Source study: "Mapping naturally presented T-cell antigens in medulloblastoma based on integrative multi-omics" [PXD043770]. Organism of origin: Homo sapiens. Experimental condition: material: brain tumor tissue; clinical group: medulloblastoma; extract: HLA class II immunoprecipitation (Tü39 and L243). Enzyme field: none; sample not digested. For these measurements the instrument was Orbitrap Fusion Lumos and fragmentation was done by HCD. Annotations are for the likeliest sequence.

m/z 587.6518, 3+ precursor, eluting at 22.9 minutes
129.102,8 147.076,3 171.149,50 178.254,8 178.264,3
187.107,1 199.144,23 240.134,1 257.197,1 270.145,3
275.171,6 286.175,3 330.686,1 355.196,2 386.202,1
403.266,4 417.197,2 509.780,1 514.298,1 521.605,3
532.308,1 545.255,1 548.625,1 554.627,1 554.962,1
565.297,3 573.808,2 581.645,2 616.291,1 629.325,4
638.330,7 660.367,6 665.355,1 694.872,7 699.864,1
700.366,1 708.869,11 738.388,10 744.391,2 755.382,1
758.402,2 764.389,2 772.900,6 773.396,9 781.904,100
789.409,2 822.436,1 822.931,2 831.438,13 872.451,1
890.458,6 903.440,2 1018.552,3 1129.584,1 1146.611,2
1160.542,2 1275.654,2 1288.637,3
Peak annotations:
147.076,y_1 +Q
275.171,y_2 +K
403.266,y_3 +K
532.308,y_4 +E
660.367,y_6 +GA
330.686,y_6++
789.409,y_7 +E
890.458,y_8 +T
1018.552,y_9 +K
509.780,y_9++
1146.611,y_10 +Q
573.808,y_10++
1275.654,y_11 +E
638.330,y_11++
694.872,y_12++ +I
738.388,y_13++ +S
781.904,y_14++ +S
521.605,y_14+++
831.438,y_15++ +V
554.627,y_15+++
199.144,b_2 +VV
286.175,b_3 +S
514.298,y_4-H2O
386.202,y_7-H2O++
872.451,y_8-H2O
1129.584,y_10-NH3
565.297,y_10-NH3++
629.325,y_11-H2O++
772.900,y_14-H2O++
773.396,y_14-NH3++
822.436,y_15-H2O++
822.931,y_15-NH3++
355.196,b_4-H2O
171.149,a_2
581.645,precursor-H2O+++
187.107,internal VS
257.197,internal KK
417.197,internal SSIE
554.962,y_15+++ M+1
Possible peptides: {"VVSSIEQKTEGAEKKQ": "99%"}
PTMs: none | Formula: C74H129N21O28 | Precursor mass error: +1.1 ppm | Share of listed intensity explained: 84% | Bond coverage: 14 of 15 | Organism: Homo sapiens